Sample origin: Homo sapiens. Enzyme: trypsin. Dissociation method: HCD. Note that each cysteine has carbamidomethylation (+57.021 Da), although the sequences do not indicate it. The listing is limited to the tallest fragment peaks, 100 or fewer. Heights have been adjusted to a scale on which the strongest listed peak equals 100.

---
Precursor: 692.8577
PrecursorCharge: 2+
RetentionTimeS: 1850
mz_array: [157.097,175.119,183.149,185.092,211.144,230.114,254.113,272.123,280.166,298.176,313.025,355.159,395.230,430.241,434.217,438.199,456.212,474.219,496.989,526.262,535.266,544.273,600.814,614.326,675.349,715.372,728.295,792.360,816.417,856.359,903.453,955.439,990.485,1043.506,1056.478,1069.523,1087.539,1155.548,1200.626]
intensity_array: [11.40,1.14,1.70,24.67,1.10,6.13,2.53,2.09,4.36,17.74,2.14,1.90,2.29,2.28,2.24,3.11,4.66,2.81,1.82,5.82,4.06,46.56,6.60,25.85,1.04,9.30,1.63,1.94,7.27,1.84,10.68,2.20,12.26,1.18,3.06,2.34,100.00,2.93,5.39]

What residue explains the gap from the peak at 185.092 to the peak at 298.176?
The gap comes to 113.084. The residue that fits is leucine or isoleucine (L/I), residue mass 113.084.

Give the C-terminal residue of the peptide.
R = arginine.

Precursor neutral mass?
Take the m/z, subtract 1.00728, multiply what remains by 2, and you get 1383.701 Da.

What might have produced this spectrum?
#1 SPIPSSTTPSPSAR - firm

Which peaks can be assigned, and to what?
  1087.539 y11
  544.273 y11(2+)
  614.326 y6
  185.092 b2
  298.176 b3
  990.485 y10
  157.097 a2
  903.453 y9
  715.372 y7
  816.417 y8
  600.814 y12(2+)
  1200.626 y12
  280.166 b3-H2O
  535.266 y11-H2O(2+)
  474.219 int. PSSTT
  254.113 int. PSS-H2O
  1069.523 y11-H2O
  395.230 b4
  430.241 y4
  272.123 int. PSS
  183.149 int. PI-CO
  175.119 y1
  211.144 int. PI

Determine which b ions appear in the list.
b2, b3 and b4.

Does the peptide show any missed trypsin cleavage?
Count: 0.